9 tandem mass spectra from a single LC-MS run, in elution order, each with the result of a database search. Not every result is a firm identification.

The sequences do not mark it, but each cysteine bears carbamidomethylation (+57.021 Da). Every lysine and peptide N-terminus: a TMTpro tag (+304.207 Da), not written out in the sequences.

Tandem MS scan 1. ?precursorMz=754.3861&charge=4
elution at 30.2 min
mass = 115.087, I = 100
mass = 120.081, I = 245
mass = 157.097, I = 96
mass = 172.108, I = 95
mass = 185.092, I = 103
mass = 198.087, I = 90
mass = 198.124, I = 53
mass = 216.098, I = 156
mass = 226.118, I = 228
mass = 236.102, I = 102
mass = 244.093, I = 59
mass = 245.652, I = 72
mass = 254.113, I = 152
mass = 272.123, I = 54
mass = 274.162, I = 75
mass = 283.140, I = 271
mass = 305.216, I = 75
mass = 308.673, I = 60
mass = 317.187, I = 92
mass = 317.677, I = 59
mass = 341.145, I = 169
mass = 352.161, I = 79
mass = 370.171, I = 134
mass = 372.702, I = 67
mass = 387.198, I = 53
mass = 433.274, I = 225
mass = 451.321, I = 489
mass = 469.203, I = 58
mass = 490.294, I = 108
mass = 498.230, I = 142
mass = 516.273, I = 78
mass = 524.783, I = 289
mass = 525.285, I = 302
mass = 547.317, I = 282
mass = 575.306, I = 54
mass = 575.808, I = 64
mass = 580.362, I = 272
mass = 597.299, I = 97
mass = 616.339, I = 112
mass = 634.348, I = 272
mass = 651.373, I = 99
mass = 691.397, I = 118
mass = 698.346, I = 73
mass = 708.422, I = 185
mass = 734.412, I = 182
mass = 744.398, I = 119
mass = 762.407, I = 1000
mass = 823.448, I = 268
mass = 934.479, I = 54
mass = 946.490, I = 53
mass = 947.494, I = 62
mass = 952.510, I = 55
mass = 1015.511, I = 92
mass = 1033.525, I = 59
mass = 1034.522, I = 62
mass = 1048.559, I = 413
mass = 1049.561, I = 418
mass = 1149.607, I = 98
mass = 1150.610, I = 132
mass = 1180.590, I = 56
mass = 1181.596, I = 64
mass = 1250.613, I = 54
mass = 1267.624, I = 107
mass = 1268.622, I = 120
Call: QGGSQPSSFSPGQSQVTPQDQEK via the M+2 peak, 0.98
Modifications: only the fixed ones | Formula: C115[13C]14H204N32[15N]4O46 | Theoretical neutral mass: 3011.5082 Da | Backbone bonds with an ion: 15 of 22 | Protein: Cleavage stimulation factor subunit 2 tau variant (CSTF2T, Q9H0L4)
Fragment matches:
imm(F)	120.081
int. PS-CO	157.097
int. PS	185.092
int. SQ-H2O	198.087
int. QP-CO	198.124
int. SQ	216.098
int. QP	226.118
int. QD	244.093
int. PSS-H2O	254.113
int. PSS	272.123
int. PGQ	283.140
tag ion	305.216
int. PQD	341.145
int. GSQP	370.171
b1+	433.274
y1+	451.321
int. PQDQ	469.203
b2+	490.294
int. PGQSQ	498.230
y6-NH3++	516.273
y6++	524.783
y6++ iso1	525.285
b3+	547.317
y7++	575.306
y7++ iso1	575.808
y2+	580.362
int. PGQSQV	597.299
b4-H2O+	616.339
b4+	634.348
y3-NH3+	691.397
y3+	708.422
a5+	734.412
b5-H2O+	744.398
b5+	762.407
y4+	823.448
y5-NH3+	934.479
b7+	946.490
b7+ iso1	947.494
b8-H2O+	1015.511
b8+	1033.525
b8+ iso1	1034.522
y6+	1048.559
y6+ iso1	1049.561
y7+	1149.607
y7+ iso1	1150.610
b9+	1180.590
b9+ iso1	1181.596
b10+	1267.624
b10+ iso1	1268.622

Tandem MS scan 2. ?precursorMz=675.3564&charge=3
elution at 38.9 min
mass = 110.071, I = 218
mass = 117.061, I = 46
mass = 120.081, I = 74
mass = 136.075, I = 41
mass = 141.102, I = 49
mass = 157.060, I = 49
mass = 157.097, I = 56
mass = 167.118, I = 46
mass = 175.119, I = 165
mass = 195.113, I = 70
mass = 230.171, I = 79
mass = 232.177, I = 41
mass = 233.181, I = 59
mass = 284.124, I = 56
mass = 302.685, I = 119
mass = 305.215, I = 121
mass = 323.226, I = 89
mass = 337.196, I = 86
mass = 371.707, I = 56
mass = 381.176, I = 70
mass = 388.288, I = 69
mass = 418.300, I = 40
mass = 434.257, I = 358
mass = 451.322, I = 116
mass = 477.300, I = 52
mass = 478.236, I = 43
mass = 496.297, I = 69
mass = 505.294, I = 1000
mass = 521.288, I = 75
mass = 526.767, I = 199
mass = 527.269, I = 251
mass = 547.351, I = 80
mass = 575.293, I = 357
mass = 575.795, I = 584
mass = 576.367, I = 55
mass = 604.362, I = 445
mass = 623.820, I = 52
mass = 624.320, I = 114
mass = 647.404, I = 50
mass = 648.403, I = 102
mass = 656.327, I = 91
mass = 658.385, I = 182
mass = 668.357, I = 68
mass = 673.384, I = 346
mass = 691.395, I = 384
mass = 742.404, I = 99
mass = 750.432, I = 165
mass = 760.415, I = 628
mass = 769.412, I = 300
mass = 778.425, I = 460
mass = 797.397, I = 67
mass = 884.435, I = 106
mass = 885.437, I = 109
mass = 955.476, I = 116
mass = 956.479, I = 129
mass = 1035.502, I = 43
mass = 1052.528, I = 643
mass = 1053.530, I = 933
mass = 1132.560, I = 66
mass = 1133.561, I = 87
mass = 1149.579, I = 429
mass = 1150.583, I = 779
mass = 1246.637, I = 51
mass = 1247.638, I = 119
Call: EAVSSPPPADLCHALR, 0.99
Modifications: only the fixed ones | Formula: C81[13C]7H143N23[15N]2O27S | Theoretical neutral mass: 2023.0482 Da | Backbone bonds with an ion: 13 of 15 | Protein: Elongation factor 1-beta (EEF1B2, P24534)
Fragment matches:
imm(H)	110.071
int. PP-CO	167.118
y1+	175.119
int. PP	195.113
int. PAD	284.124
tag ion	305.215
int. PPAD	381.176
b1+	434.257
a2+	477.300
y4+	496.297
b2+	505.294
y9++	526.767
y9++ iso1	527.269
y10++	575.293
a3+	576.367
b3+	604.362
y11++	623.820
y5+	656.327
b4-H2O+	673.384
b4+	691.395
a5+	750.432
b5-H2O+	760.415
y6+	769.412
b5+	778.425
y7+	884.435
y7+ iso1	885.437
y8+	955.476
y8+ iso1	956.479
y9-NH3+	1035.502
y9+	1052.528
y10-NH3+	1132.560
y10-NH3+ iso1	1133.561
y10+	1149.579
y11+	1246.637

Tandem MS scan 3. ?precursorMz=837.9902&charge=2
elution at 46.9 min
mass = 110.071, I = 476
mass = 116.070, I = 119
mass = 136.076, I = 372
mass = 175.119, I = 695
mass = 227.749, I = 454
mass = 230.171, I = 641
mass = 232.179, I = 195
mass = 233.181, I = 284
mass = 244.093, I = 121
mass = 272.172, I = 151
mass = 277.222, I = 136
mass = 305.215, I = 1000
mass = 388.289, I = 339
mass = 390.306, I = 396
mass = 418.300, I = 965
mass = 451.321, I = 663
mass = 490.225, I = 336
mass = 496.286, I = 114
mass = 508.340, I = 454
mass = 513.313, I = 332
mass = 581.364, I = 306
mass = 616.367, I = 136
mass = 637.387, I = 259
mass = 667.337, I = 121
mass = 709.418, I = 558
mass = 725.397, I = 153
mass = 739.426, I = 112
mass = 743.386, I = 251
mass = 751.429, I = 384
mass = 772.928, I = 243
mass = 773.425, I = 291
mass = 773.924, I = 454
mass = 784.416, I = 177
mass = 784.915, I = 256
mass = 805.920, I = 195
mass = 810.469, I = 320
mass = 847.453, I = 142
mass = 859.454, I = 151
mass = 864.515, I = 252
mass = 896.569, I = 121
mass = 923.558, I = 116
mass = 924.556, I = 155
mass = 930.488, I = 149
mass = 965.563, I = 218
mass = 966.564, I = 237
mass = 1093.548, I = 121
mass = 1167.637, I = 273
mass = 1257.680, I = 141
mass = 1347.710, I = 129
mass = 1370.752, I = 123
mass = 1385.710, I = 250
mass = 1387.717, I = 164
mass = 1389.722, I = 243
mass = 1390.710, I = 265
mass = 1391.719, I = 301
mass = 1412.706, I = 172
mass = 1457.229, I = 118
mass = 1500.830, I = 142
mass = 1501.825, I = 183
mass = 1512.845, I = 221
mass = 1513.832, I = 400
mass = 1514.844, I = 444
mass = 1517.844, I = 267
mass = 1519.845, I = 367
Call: LYQTLNEGK via the M+1 peak, 0.99
Modifications: only the fixed ones | Formula: C63[13C]14H126N14[15N]4O22 | Theoretical neutral mass: 1672.9645 Da | Backbone bonds with an ion: 8 of 8 | Protein: Nesprin-2 (SYNE2, Q8WXH0)
Fragment matches:
imm(Y)	136.076
tag ion	305.215
a1+	390.306
b1+	418.300
y1+	451.321
y2+	508.340
b2+	581.364
y3+	637.387
b3+	709.418
y4+	751.429
b4+	810.469
y5+	864.515
b5+	923.558
b5+ iso1	924.556
y6+	965.563
y6+ iso1	966.564

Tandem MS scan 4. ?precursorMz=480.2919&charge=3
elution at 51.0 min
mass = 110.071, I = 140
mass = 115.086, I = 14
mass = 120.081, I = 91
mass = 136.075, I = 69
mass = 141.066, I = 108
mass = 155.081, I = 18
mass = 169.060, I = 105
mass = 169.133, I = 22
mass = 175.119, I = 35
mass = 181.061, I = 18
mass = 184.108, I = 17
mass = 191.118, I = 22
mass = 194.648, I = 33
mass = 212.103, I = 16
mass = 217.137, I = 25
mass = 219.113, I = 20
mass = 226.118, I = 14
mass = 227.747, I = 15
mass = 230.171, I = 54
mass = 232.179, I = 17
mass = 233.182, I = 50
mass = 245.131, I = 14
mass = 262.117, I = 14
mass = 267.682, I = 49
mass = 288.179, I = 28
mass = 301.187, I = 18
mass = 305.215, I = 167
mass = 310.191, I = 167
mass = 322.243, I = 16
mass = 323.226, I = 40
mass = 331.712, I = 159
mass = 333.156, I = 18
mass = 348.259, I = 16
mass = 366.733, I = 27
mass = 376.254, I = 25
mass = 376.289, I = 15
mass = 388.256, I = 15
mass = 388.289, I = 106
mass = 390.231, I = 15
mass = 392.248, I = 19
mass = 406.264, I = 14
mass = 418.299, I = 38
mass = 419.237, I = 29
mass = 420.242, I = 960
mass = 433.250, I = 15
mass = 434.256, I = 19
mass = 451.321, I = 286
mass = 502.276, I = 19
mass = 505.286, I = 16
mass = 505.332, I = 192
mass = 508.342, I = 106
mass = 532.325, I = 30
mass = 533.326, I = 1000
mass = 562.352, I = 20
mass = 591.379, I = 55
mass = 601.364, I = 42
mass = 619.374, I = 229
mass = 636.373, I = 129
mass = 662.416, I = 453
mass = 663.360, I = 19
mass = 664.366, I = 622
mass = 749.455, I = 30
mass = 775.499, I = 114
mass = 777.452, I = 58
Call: DIMLAT(-18.01)GK, 0.90
Modifications: dehydration on T6 | Formula: C52[13C]14H113N11[15N]4O17S | Theoretical neutral mass: 1437.8511 Da | Backbone bonds with an ion: 7 of 7 | Protein: Fatty acid synthase (FASN, P49327)
Fragment matches:
int. T(-18.01)G	141.066
int. AT(-18.01)	155.081
int. AT(-18.01)G	212.103
int. IM-CO	217.137
int. IM	245.131
tag ion	305.215
y4++	331.712
y5++	388.256
a1+	392.248
b1+	420.242
y1+	451.321
a2+	505.332
y2+	508.342
b2+	533.326
y3+	591.379
a3+	636.373
y4+	662.416
b3+	664.366
a4+	749.455
y5+	775.499
b4+	777.452

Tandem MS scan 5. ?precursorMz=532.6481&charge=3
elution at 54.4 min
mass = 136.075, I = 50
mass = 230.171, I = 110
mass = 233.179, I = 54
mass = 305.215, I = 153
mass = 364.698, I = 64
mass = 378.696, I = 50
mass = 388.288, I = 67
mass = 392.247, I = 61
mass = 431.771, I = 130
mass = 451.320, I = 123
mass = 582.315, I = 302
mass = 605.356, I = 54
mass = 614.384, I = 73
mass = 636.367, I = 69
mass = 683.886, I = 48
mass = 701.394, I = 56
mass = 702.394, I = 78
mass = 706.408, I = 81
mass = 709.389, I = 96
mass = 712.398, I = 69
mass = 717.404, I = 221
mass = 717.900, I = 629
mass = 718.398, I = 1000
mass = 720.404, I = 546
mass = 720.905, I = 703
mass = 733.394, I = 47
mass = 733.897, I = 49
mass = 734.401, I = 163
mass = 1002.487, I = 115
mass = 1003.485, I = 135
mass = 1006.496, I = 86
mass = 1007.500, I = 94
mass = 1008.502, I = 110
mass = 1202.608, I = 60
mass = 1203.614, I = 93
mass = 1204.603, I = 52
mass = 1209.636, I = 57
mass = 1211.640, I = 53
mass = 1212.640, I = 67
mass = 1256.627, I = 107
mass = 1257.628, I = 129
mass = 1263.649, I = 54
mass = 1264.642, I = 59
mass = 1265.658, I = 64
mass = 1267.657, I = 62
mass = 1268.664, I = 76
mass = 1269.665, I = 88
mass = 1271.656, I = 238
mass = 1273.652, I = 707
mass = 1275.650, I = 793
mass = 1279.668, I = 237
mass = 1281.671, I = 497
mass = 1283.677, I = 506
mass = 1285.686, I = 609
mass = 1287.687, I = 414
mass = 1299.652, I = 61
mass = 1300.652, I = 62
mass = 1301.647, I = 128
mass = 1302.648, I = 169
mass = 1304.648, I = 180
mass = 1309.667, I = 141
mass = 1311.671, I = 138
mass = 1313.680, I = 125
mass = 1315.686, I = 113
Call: not identified

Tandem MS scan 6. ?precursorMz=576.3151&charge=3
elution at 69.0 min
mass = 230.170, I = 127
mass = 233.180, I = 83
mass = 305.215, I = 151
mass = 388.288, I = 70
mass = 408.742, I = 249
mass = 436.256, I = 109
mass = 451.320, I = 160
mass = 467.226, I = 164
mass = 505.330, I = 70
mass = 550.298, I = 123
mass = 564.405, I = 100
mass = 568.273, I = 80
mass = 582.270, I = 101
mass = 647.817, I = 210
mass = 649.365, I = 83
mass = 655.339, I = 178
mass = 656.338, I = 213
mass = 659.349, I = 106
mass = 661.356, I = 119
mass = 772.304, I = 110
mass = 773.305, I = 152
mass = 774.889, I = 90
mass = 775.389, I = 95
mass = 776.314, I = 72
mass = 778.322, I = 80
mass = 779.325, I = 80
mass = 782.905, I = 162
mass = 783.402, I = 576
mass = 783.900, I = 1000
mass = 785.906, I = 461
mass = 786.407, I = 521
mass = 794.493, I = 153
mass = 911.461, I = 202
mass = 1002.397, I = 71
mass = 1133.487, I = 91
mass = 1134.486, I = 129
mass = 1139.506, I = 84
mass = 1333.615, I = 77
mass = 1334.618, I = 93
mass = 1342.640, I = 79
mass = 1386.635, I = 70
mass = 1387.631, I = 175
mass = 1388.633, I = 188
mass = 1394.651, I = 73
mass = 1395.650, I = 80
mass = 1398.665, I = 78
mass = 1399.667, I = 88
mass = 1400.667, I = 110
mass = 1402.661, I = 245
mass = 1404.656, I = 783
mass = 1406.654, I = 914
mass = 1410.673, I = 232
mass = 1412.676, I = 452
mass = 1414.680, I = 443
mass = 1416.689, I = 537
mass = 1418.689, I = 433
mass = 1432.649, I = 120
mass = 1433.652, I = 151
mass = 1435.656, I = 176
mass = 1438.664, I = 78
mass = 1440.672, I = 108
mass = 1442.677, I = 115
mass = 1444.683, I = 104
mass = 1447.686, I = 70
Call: MNVFDTELK with a sodium ion in place of a proton (+21.982 Da) (unlocalised), 0.40
Fragment matches:
tag ion	305.215
y4++	408.742
b1+	436.256
y1+	451.320
b2+	550.298
y2+	564.405
b3+	649.365
b5+	911.461

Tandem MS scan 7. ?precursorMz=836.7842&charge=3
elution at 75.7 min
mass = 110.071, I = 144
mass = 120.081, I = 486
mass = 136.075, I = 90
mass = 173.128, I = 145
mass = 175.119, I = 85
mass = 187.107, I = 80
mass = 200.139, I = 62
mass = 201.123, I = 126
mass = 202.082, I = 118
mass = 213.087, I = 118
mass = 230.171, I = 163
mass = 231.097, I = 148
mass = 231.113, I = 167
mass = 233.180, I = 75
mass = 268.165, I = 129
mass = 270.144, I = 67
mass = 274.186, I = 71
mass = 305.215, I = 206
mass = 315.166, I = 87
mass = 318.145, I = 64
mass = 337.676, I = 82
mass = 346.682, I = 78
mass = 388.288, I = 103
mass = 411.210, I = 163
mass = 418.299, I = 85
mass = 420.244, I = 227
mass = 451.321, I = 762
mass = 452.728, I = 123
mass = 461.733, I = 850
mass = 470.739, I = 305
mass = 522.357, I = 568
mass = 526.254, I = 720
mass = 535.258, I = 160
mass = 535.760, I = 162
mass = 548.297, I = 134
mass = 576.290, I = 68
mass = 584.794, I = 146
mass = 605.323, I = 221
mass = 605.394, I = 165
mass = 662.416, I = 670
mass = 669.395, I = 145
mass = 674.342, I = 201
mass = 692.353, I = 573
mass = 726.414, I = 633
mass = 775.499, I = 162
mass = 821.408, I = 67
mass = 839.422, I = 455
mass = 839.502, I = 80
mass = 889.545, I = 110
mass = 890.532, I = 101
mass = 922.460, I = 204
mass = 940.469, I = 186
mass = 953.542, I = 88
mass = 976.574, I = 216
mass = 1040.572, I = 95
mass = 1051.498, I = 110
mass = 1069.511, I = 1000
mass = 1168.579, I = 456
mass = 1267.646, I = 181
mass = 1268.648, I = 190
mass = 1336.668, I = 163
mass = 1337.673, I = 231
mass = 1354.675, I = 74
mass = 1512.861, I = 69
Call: DQGSFTEVVSISNLGM(+15.99)AK via the M+1 peak, 0.99
Modifications: oxidation on M16 | Formula: C96[13C]14H181N23[15N]4O36S | Theoretical neutral mass: 2506.3234 Da | Backbone bonds with an ion: 17 of 17 | Protein: Cation-independent mannose-6-phosphate receptor (IGF2R, P11717)
Fragment matches:
imm(F)	120.081
int. SI-CO	173.128
int. VS	187.107
int. SI	201.123
int. SN	202.082
int. TE-H2O	213.087
int. TE	231.097
tag ion	305.215
int. ISN	315.166
b1+	420.244
y1+	451.321
y2+	522.357
b2+	548.297
b3+	605.323
y3-CH4SO+	605.394
y4-CH4SO+	662.416
y3+	669.395
b4-H2O+	674.342
b4+	692.353
y4+	726.414
y5-CH4SO+	775.499
b5-H2O+	821.408
b5+	839.422
y5+	839.502
y6-CH4SO+	889.545
b6-H2O+	922.460
b6+	940.469
y6+	953.542
y7-CH4SO+	976.574
y7+	1040.572
b7-H2O+	1051.498
b7+	1069.511
b8+	1168.579
b9+	1267.646
b9+ iso1	1268.648
b10-H2O+	1336.668
b10-H2O+ iso1	1337.673
b10+	1354.675

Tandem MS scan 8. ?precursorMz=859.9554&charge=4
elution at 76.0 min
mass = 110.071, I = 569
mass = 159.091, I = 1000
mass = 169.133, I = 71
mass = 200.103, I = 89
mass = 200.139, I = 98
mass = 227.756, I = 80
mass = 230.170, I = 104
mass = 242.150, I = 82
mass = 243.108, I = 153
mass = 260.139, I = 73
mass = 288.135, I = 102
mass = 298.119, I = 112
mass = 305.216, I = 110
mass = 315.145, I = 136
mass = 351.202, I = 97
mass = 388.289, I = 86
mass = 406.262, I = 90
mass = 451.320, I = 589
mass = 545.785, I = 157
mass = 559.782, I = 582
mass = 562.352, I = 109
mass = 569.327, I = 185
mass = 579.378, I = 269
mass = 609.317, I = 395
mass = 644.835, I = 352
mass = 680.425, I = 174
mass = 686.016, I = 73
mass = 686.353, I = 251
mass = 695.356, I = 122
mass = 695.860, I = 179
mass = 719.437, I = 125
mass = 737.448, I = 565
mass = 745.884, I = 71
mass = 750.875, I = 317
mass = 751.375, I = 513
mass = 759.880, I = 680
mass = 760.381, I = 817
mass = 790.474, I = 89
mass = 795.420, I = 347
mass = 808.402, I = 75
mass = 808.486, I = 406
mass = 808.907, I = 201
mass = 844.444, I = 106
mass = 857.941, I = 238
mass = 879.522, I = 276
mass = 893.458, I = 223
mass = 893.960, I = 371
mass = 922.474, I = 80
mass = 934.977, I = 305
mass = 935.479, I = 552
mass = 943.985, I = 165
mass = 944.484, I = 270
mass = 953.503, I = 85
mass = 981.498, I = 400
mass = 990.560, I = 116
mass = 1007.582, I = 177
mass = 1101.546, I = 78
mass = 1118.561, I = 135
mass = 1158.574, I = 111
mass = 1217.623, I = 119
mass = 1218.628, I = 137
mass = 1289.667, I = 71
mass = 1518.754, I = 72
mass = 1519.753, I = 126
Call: TYPEWHVATEPVATWQNIQAAGTQK via the M+2 peak, 0.65; or TYPEWHVATEPVATWQ(+0.98)NIQAAGTQK via the M+1 peak, 0.15; or TYPEWHVATEPVATWQN(+0.98)IQAAGTQK via the M+1 peak, 0.15
Protein: Deoxyguanosine kinase, mitochondrial (DGUOK, Q16854)
Fragment matches (top candidate):
imm(H)	110.071
imm(W)	159.091
int. QA	200.103
int. IQ	242.150
int. QN	243.108
int. TW-CO	260.139
int. TW	288.135
tag ion	305.216
int. WQ	315.145
b1+	406.262
y1+	451.320
b6++	559.782
y2-NH3+	562.352
b2+	569.327
y2+	579.378
b7++	609.317
b8++	644.835
y3+	680.425
b9-H2O++	686.353
b9++	695.356
b9++ iso1	695.860
y4-H2O+	719.437
y4+	737.448
b10-H2O++	750.875
b10-H2O++ iso1	751.375
b10++	759.880
b10++ iso1	760.381
y5-H2O+	790.474
b4+	795.420
b11++	808.402
y5+	808.486
b11++ iso1	808.907
b12++	857.941
y6+	879.522
b13++	893.458
b13++ iso1	893.960
b14-H2O++	934.977
b14-H2O++ iso1	935.479
b14++	943.985
b14++ iso1	944.484
a5+	953.503
b5+	981.498
y7-NH3+	990.560
y7+	1007.582
b6+	1118.561
b7+	1217.623
b7+ iso1	1218.628
b10+	1518.754
b10+ iso1	1519.753

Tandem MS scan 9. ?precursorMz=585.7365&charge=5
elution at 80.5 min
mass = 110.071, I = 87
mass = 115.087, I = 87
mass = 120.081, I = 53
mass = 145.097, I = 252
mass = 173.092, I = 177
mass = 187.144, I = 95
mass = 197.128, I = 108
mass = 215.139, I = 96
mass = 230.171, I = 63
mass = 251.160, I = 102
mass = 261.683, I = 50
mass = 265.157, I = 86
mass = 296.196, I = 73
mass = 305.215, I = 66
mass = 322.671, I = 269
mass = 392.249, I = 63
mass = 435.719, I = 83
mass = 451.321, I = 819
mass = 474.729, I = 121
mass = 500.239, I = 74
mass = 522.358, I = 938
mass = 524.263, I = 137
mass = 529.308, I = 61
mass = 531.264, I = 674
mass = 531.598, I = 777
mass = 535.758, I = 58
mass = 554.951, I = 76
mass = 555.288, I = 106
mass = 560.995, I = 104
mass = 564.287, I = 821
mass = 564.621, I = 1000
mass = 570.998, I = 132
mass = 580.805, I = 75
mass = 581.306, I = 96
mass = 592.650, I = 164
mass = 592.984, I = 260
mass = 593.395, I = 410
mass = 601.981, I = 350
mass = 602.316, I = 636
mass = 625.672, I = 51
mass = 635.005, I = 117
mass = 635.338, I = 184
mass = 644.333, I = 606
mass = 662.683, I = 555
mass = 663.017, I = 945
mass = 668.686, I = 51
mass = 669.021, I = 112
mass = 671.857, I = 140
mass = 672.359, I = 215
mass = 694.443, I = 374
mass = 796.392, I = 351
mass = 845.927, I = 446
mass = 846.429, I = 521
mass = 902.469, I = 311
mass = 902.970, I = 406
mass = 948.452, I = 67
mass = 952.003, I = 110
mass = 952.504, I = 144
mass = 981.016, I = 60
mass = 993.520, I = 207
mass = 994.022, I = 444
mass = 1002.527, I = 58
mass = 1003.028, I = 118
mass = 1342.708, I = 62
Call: SHDPEEAIRHDVIVTIITAAK via the M+1 peak, 0.99
Modifications: only the fixed ones | Formula: C117[13C]14H217N31[15N]4O39 | Theoretical neutral mass: 2922.6424 Da | Backbone bonds with an ion: 15 of 20 | Protein: Sister chromatid cohesion protein PDS5 homolog A (PDS5A, Q29RF7)
Fragment matches:
imm(H)	110.071
int. TA-CO	145.097
int. TA	173.092
int. TI-CO	187.144
int. TI-H2O	197.128
int. TI	215.139
y2++	261.683
b2++	265.157
tag ion	305.215
b3++	322.671
b1+	392.249
b5++	435.719
y1+	451.321
b6++	500.239
y2+	522.358
b2+	529.308
b11+++	531.264
b11+++ iso1	531.598
b7++	535.758
b12+++	564.287
b12+++ iso1	564.621
y3+	593.395
b13+++	601.981
b13+++ iso1	602.316
b14+++	635.005
b14+++ iso1	635.338
b3+	644.333
b15+++	668.686
b15+++ iso1	669.021
y4+	694.443
b11++	796.392
b12++	845.927
b12++ iso1	846.429
b13++	902.469
b13++ iso1	902.970
b14++	952.003
b14++ iso1	952.504
b15-H2O++	993.520
b15-NH3++	994.022
b15++	1002.527
b15++ iso1	1003.028

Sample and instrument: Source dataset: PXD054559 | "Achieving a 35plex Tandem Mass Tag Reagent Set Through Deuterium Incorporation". Organism: Homo sapiens. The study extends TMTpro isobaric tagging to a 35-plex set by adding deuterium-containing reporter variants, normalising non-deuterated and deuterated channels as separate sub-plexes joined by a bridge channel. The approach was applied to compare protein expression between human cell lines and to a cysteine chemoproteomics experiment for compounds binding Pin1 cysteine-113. Sample details: material: cells. Proteins were proteolysed with trypsin. The peptide ions were fragmented by HCD.